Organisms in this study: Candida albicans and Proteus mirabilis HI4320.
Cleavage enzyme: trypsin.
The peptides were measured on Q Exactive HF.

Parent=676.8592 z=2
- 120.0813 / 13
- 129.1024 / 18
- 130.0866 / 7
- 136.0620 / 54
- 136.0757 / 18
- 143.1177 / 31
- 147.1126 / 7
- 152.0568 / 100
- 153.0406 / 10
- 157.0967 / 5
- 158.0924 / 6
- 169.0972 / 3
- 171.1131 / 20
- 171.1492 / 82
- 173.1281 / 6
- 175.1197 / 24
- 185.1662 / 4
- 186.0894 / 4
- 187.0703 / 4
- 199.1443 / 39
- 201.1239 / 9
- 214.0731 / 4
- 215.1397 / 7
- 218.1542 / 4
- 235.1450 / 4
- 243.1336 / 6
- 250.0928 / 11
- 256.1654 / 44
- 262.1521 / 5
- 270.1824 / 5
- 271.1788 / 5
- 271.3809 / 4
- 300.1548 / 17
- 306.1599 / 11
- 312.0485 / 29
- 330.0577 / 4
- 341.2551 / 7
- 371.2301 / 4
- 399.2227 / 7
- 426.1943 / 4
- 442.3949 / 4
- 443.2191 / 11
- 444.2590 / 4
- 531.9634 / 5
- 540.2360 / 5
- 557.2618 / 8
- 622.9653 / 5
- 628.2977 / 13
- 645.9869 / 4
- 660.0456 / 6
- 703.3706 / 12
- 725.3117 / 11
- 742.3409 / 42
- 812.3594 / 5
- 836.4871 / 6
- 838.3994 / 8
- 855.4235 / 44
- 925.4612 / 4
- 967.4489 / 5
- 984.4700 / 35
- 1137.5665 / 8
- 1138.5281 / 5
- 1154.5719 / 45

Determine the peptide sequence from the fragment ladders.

The precursor appears at m/z 676.8592 with charge 2+; its neutral mass is 1351.704 Da.

y series, reading in from the C-terminus, initial value water plus a proton (19.018):
y1 175.1197: +156.1019 = R
y2 306.1599: +131.0402 = M
y3 443.2191: +137.0592 = H
y4 557.2618: +114.0427 = N
y5 628.2977: +71.0359 = A
y6 742.3409: +114.0432 = N
y7 855.4235: +113.0826 = L/I
y8 984.4700: +129.0465 = E
y10 1154.5719: +170.1019 = a gap that could be A + V, or G + L/I
Whole peptide (MH+) minus the last y ion: 198.14 = maybe V + V

b series | from N-terminus | start H+ (1.007):
b2 199.1443: +198.1370 = maybe V + V
b3 256.1654: +57.0211 = G

The complement of y 984.4700 lies 113.08 from b 256.1654: L/I

Reading, N- to C-terminus: <198.1370>GLELNANHMR (unresolved stretches are given as masses). L is written for L/I.

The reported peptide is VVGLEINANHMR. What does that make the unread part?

Gap 198.1370 -> VV (198.137)
Its calculated mass is 1351.703 Da, and the precursor gives 1351.704.

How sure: 99%
Annotated peaks: y1 = 175.1197; y2 = 306.1599; y3 = 443.2191; y4 = 557.2618; y5 = 628.2977; y6 = 742.3409; y7 = 855.4235; y8 = 984.4700; y10 = 1154.5719; b2 = 199.1443; b3 = 256.1654; y1-NH3 = 158.0924; y3-NH3 = 426.1943; y4-NH3 = 540.2360; y6-NH3 = 725.3117; y7-NH3 = 838.3994; y8-NH3 = 967.4489; a2 = 171.1492; int(VG-CO) = 129.1024; int(GL-CO) = 143.1177; int(VG) = 157.0967; int(GL) = 171.1131; int(NA) = 186.0894; int(LE-CO) = 215.1397; int(LE) = 243.1336; int(VGL) = 270.1824; int(GLE) = 300.1548; int(VGLE) = 399.2227